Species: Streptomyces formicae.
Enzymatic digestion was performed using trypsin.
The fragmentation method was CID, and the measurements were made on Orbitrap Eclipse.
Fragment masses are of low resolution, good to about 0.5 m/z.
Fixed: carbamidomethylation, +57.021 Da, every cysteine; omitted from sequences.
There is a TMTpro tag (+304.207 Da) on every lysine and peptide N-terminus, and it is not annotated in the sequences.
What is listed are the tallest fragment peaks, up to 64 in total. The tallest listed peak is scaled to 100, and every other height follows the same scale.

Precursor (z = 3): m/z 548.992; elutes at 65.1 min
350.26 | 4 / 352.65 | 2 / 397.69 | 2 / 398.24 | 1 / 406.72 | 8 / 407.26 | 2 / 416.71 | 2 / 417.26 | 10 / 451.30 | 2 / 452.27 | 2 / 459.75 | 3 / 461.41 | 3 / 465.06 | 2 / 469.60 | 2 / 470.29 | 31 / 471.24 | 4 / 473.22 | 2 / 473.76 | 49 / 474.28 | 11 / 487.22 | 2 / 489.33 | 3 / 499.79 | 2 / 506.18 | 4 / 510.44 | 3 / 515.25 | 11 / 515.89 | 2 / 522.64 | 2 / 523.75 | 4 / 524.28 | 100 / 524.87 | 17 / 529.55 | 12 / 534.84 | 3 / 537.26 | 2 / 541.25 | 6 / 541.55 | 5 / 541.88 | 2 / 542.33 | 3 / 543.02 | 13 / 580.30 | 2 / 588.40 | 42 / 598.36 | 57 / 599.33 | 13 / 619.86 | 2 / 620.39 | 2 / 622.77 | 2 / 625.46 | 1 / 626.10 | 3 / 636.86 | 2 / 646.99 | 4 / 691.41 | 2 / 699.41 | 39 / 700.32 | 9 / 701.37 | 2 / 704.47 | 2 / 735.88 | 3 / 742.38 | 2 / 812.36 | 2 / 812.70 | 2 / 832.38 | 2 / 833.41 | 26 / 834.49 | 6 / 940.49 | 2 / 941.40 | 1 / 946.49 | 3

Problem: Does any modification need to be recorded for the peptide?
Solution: Negative.

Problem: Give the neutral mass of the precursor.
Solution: 1643.954 Da, obtained as 3 × (m/z − 1.00728).

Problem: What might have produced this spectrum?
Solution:
- LATGGEITGAPVVR (confident, 99%)

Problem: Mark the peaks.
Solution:
m/z 524.28: b8++
m/z 598.36: y6
m/z 473.76: b7++
m/z 588.40: b10++
m/z 699.41: y7
m/z 470.29: y4
m/z 833.41: b6
m/z 599.33: y6 M+1
m/z 543.02: parent-H2O+++
m/z 515.25: b8-H2O++
m/z 417.26: b6++
m/z 700.32: y7 M+1
m/z 406.72: y8++
m/z 834.49: b6 M+1
m/z 541.25: y5
m/z 350.26: y7++
m/z 461.41: a2
m/z 489.33: b2
m/z 946.49: b7
m/z 735.88: b13++
m/z 580.30: y6-H2O

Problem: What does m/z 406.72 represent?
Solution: That's y8++ at m/z 406.72, in other words the last 8 residues (ITGAPVVR), charge 2+.